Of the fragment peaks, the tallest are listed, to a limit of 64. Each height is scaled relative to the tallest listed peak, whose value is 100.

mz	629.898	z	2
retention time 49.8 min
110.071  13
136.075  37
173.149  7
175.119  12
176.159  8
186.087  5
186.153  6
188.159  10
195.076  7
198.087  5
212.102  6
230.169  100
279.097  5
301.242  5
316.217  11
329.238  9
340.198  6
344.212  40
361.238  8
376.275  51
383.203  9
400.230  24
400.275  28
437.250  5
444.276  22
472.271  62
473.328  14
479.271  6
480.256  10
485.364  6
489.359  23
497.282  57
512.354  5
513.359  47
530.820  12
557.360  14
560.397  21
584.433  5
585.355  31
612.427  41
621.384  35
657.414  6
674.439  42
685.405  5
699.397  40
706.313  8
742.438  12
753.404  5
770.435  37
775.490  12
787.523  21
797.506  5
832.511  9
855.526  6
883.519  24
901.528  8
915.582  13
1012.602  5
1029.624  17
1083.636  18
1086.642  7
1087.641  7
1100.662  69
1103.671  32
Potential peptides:
#1 [+229.1629]-NQINALK[+229.1629]: 0.99
Modifications: a TMT 6/10/11-plex tag on the N-terminus and a TMT 6/10/11-plex tag on K7 | Elemental formula: C50[13C]8H101N13[15N]2O15 | Backbone bonds with an ion: 6 of 6 | Taxon: Drosophila melanogaster | Observed mass: 1257.781 Da | Residues the ladder does not order: none
Fragment assignments: [(186.087, "int. NA"), (230.169, "intact tag"), (316.217, "a1"), (344.212, "b1"), (376.275, "y1"), (444.276, "a2"), (472.271, "b2"), (489.359, "y2"), (557.360, "a3"), (560.397, "y3"), (585.355, "b3"), (621.384, "parent-NH3(2+)"), (657.414, "y4-NH3"), (674.439, "y4"), (699.397, "b4"), (742.438, "a5"), (753.404, "b5-NH3"), (770.435, "b5"), (787.523, "y5"), (855.526, "a6"), (883.519, "b6"), (915.582, "y6")]

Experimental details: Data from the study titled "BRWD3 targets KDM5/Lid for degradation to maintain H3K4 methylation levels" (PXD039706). Sample organism: Drosophila melanogaster. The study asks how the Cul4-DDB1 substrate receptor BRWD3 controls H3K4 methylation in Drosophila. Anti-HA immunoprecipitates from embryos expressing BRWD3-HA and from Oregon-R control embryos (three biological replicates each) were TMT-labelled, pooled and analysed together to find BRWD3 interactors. The sample: material: embryos; time: 18-24 h after egg laying; extract: anti-HA immunoprecipitation; mixed conditions: BRWD3-HA IP and Oregon-R control IP, 3 replicates each. Protease for the digest: trypsin. Note that the data were acquired on Orbitrap Fusion with HCD fragmentation.